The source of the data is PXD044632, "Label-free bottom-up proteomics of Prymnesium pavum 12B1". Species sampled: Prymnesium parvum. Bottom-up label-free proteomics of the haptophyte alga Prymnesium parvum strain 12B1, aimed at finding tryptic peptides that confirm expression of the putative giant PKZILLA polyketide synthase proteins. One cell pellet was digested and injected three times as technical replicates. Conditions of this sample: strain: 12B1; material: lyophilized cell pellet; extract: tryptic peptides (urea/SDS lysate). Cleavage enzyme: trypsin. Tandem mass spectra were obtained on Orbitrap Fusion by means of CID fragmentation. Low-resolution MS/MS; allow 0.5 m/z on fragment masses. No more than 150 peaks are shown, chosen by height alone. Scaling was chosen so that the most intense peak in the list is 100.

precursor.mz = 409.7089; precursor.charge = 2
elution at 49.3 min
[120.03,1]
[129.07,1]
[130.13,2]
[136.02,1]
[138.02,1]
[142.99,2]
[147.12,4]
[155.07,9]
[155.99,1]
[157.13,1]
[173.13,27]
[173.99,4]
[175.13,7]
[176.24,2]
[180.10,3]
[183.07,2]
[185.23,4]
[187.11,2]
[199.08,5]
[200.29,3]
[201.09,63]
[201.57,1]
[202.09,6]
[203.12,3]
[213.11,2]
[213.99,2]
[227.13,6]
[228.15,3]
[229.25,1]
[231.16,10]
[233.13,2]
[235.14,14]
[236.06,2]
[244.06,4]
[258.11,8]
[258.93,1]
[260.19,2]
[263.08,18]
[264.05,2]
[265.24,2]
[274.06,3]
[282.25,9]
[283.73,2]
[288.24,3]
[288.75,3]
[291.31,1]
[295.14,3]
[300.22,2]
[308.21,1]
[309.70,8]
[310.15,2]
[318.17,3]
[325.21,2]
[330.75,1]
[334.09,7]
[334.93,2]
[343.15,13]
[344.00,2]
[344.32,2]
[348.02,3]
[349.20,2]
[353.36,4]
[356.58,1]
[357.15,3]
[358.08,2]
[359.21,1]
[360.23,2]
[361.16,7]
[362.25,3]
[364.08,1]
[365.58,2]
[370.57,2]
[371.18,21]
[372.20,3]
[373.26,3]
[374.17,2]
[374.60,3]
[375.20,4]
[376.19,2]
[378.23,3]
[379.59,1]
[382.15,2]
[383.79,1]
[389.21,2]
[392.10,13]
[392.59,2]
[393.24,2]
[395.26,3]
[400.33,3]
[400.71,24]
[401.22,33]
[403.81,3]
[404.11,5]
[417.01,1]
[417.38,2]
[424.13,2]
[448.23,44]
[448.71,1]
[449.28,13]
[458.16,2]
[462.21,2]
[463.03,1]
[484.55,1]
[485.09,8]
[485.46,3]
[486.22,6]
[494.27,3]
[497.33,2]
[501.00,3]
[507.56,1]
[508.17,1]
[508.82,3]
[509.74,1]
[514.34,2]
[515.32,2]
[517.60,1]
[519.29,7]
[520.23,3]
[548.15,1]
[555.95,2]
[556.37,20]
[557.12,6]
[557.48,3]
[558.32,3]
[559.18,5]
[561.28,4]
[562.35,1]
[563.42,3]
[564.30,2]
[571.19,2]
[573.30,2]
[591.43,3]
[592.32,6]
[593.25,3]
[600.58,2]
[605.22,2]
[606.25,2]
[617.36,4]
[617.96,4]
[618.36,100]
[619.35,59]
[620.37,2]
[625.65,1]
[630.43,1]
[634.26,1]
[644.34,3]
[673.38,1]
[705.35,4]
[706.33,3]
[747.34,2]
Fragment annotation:
mz,ion
173.13,a2
175.13,y1
183.07,b2-H2O
201.09,b2
258.11,b3
343.15,y2-H2O
361.16,y2
371.18,b4
372.20,b4 M+1
400.71,precursor-H2O 2+
448.23,y3
458.16,b5
561.28,y4
562.35,y4 M+1
618.36,y5
644.34,b6
747.34,y6
Suggested sequence: AEGISWR - 99%
Precursor mass error: -6.1 ppm | Bond coverage: 6 of 6 | Source protein: Myosin motor domain-containing protein (AB1Y20_007233, A0AB34IVI2) | Organism: Prymnesium parvum | Order not fixed by the main ion series: none